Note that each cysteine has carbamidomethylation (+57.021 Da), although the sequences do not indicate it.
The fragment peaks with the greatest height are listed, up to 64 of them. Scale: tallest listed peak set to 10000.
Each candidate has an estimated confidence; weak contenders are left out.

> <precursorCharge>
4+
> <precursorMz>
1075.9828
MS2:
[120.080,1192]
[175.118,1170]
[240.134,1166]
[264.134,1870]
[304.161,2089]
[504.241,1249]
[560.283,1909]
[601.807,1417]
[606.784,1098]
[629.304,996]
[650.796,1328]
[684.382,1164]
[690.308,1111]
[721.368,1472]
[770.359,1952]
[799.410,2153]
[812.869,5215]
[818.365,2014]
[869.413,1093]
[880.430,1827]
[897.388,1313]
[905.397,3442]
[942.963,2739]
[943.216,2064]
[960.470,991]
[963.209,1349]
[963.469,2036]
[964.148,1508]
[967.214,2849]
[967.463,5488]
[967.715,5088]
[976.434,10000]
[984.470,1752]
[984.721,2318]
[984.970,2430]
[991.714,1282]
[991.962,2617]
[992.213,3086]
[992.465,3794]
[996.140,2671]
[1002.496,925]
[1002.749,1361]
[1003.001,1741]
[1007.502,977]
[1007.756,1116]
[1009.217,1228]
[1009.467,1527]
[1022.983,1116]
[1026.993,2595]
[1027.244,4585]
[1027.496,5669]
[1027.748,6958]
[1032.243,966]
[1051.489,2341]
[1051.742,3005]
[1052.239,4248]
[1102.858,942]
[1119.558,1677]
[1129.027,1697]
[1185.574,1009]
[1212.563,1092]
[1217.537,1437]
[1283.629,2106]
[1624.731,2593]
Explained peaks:
- 175.118: y1 +R
- 304.161: y2 +E
- 504.241: y4 +AE
- 690.308: y6 +GE
- 818.365: y8 +GA
- 905.397: y9 +S
- 976.434: y10 +A
- 1212.563: y12 +HV
- 606.784: y12(2+)
- 1624.731: y16
- 812.869: y16(2+)
- 869.413: y17(2+) +L
- 1129.027: y22(2+)
- 1185.574: y23(2+) +I
- 1283.629: y25(2+) +PV
- 996.140: y28(3+) +PRS(ph)
- 991.714: y37(4+)
- 897.388: b8
- 240.134: b3-H3PO4
- 684.382: b7-H3PO4
- 799.410: b8-H3PO4
- 1217.537: b12-H3PO4
- 560.283: int PPHLD
- 120.080: imm(F)
- 991.962: y37(4+) isotope
- 992.213: y37(4+) 2nd isotope
- 992.465: y37(4+) 3rd isotope
Putative IDs: {"AVS(ph)PPHLDGPPS(ph)PRS(ph)PVIGSEVFLPNSNHVASGAGEAEER": 0.98}
Modified residues: phosphorylation on S3, phosphorylation on S12 and phosphorylation on S15
Theoretical neutral mass: 4299.9029 Da
Precursor error: -0.2 ppm
Intensity explained: 42%
Order not fixed by the main ion series: A1-S3, P4-D8, G9-S12, P13-S15, P16-V17, G19-F23, P25-N28, H29-V30, G33-A34, G35-E36, A37-E38

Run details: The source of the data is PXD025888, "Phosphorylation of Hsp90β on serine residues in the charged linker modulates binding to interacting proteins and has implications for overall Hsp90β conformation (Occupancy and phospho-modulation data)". Taxon: Homo sapiens. The mass spectrometer was Orbitrap Fusion.